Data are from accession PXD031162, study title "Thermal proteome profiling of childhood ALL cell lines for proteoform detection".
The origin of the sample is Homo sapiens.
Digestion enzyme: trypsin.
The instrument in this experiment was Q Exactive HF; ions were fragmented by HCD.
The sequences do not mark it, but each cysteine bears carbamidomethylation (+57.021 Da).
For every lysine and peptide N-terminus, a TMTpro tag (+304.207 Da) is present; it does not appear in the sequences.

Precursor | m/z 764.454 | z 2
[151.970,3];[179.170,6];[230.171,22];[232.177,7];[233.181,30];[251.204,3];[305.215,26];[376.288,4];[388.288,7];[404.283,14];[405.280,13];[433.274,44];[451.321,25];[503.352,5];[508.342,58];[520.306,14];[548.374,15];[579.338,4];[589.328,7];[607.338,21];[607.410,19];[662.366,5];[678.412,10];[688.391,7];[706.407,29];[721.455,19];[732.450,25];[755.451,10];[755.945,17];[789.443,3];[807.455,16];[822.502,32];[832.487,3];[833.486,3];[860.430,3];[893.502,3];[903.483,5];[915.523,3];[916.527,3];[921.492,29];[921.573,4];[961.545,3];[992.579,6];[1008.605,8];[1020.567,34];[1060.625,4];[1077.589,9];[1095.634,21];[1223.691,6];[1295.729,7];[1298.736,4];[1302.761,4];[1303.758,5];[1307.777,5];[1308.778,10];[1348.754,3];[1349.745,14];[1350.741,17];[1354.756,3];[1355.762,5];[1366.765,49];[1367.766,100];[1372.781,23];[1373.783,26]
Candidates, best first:
#1 QSSVTNVGK - almost certain
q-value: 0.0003
Organism: Homo sapiens
Precursor neutral mass: 1526.893 Da
Order not shown by the fragments: none
Fragment matches: whole tag = 305.215 | a1 = 405.280 | b1 = 433.274 | y1 = 451.321 | y2 = 508.342 | b2 = 520.306 | a3 = 579.338 | b3-H2O = 589.328 | b3 = 607.338 | y3 = 607.410 | a4 = 678.412 | b4-H2O = 688.391 | b4 = 706.407 | y4 = 721.455 | prec-H2O 2+ = 755.451 | prec-NH3 2+ = 755.945 | b5-H2O = 789.443 | b5 = 807.455 | y5 = 822.502 | a6 = 893.502 | b6-H2O = 903.483 | b6 = 921.492 | y6 = 921.573 | y7 = 1008.605 | b7 = 1020.567 | b8 = 1077.589 | y8 = 1095.634